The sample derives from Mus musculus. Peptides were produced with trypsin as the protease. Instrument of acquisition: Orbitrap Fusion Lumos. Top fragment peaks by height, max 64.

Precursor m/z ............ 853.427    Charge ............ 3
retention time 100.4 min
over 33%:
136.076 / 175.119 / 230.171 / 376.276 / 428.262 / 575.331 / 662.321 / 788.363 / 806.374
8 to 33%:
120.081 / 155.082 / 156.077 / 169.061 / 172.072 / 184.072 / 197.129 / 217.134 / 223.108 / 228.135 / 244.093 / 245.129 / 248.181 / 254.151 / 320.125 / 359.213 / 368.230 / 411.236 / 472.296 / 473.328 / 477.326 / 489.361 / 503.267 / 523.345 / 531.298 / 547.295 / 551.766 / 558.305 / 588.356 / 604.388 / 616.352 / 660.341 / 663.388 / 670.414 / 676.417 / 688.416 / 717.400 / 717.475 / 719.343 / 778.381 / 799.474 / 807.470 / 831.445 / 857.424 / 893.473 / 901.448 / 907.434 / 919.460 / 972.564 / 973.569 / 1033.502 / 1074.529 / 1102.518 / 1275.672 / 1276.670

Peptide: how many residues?
Peptide length = 22 residues.

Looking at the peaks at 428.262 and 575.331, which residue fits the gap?
The step is 147.069; phenylalanine (F) has residue mass 147.068 and matches it.

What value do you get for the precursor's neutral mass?
Applying (m/z − 1.00728) × 3 yields 2557.259 Da.

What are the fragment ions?
ion	m/z
y(1)	175.119
y(4)	428.262
y(5)	575.331
y(6)	688.416
y(9)	972.564
y(12)	1275.672
b(1)	359.213
b(3)	547.295
b(4)	662.321
b(5)	719.343
b(6)	806.374
b(7)	919.460
b(8)	1033.502
y(4)-NH3	411.236
y(5)-NH3	558.305
b(6)-H2O	788.363
b(7)-H2O	901.448
b(9)-H2O	1102.518
a(6)	778.381
internal-PG	155.082
internal-GN	172.072
internal-FP-CO	217.134
internal-IN	228.135
internal-FP	245.129
internal-PGV	254.151
imm(F)	120.081
imm(Y)	136.076
intact tag	230.171
y(9)+i	973.569
y(12)+i	1276.670

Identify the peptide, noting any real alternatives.
(+229.16)-ESTDGSINSYSSEGNLIFPGVR
Conf.: near certain

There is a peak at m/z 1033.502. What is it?
That peak, m/z 1033.502, is b(8): the first 8 residues (ESTDGSIN), charge 1+.